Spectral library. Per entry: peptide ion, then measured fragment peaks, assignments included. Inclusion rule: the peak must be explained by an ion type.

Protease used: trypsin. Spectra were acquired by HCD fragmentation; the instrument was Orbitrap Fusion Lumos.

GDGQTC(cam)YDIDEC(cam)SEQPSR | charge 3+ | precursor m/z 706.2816
133.043/0.28 [imm(C(cam))]
136.076/0.27 [imm(Y)]
175.119/0.34 [y(1)+]
185.093/0.15 [int(PS)]
186.088/0.12 [int(GQ)]
201.124/0.22 [int(DI-CO)]
217.083/0.19 [int(SE)]
226.119/0.22 [int(QP)]
229.119/0.13 [int(DI)]
245.077/0.20 [int(DE)]
262.087/0.16 [int(TC(cam))]
342.178/0.16 [y(3)-NH3+]
359.205/1.00 [y(3)+]
439.129/0.19 [int(C(cam)YD)]
487.263/0.46 [y(4)+]
540.178/0.13 [int(TC(cam)YD)]
616.307/0.42 [y(5)+]
703.339/0.97 [y(6)+]
863.369/0.66 [y(7)+]
897.304/0.16 [b(8)+]
992.410/0.24 [y(8)+]
1107.437/0.34 [y(9)+]
Posterior probability: 99%

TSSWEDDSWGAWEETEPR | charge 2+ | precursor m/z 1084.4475
159.092/0.61 [imm(W)]
175.119/0.34 [y(1)+]
213.087/0.16 [int(ET-H2O)]
231.098/0.19 [int(ET)]
241.082/0.20 [int(EE-H2O)]
246.124/0.20 [int(SW-CO)]
255.146/0.18 [y(2)-NH3+]
258.109/0.24 [b(3)-H2O+]
259.093/0.35 [int(EE)]
272.172/1.00 [y(2)+]
274.119/0.18 [int(SW)]
502.263/0.19 [y(4)+]
631.305/0.27 [y(5)+]
760.350/0.26 [y(6)+]
946.429/0.46 [y(7)+]
1017.466/0.21 [y(8)+]
1074.487/0.97 [y(9)+]
1260.566/0.42 [y(10)+]
1347.597/0.45 [y(11)+]
1462.622/0.32 [y(12)+]
1577.650/0.36 [y(13)+]
1706.694/0.21 [y(14)+]
Posterior probability: 99%